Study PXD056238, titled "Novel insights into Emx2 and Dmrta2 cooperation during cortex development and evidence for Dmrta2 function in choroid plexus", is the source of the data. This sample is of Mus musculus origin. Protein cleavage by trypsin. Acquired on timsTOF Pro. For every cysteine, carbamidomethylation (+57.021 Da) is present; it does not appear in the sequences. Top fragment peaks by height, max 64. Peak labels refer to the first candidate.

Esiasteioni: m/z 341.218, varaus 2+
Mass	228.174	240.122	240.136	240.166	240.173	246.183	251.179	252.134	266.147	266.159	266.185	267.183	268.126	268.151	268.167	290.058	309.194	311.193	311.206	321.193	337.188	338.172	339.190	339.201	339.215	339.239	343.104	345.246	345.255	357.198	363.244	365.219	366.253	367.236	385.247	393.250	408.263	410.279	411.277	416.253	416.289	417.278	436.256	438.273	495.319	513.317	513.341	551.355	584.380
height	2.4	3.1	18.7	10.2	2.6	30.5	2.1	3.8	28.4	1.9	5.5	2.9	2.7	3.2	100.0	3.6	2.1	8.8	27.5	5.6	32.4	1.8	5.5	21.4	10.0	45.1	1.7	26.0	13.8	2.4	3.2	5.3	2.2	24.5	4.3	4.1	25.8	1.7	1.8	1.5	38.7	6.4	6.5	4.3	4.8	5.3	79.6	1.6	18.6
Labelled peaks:
246.18 → y2 +VK
345.25 → y3 +V
416.29 → y4 +A
513.34 → y5 +P
266.15 → b3 +APP
337.19 → b4 +A
436.26 → b5 +V
309.19 → a4
408.26 → a5
268.17 → internal-PAV
365.22 → internal-PPAV
367.24 → internal-PAVV
Candidates, best first:
* APPAVVK, likely
Measured neutral mass: 680.421 Da